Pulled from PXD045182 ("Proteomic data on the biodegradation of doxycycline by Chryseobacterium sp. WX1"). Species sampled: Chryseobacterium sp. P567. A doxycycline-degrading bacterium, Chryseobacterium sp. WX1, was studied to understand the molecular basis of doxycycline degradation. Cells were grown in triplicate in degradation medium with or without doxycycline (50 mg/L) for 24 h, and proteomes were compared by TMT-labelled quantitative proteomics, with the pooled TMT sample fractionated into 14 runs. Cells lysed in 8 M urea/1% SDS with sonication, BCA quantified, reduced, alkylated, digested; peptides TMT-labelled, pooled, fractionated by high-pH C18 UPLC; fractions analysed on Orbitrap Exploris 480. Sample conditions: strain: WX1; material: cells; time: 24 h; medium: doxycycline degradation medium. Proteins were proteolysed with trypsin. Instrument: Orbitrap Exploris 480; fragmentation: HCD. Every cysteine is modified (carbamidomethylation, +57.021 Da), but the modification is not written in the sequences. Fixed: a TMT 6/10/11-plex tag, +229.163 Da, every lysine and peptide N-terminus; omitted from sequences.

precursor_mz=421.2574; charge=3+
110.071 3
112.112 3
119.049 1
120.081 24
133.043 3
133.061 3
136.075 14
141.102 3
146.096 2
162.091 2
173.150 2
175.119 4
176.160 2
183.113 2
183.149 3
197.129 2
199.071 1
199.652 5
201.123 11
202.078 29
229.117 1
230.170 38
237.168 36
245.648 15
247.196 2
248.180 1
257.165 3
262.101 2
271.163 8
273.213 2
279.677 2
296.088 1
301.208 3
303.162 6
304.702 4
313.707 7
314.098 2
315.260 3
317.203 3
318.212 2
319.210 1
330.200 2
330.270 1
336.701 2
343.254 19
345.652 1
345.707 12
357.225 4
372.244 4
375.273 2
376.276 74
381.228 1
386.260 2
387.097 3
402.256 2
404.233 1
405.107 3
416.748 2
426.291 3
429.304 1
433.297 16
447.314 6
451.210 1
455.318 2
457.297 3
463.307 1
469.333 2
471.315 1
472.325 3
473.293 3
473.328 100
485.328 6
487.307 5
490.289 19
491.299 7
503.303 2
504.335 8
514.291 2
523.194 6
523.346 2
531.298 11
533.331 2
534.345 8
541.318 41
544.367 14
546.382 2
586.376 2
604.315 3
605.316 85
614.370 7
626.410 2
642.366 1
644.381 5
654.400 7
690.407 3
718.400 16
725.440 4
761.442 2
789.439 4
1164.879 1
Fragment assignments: 376.276 y1 | 473.328 y2 | 237.168 y2^2 | 544.367 y3 | 343.254 b1 | 490.289 b2 | 605.316 b3 | 718.400 b4 | 789.439 b5 | 455.318 y2-H2O | 426.291 b2-CH4SO | 541.318 b3-CH4SO | 654.400 b4-CH4SO | 725.440 b5-CH4SO | 315.260 a1 | 690.407 a4 | 761.442 a5 | 201.123 DI-CO internal | 229.117 DI internal | 230.170 tag ion
Rank 1: LM[Oxidation]DIAPK (98%)
Molecular formula: C51[13C]8H102N10[15N]2O15S | Calculated monoisotopic mass: 1260.7517 Da | Error: -1.1 ppm | Share of listed intensity explained: 59% | Bonds covered: 6 of 6 | Residues the ladder does not order: none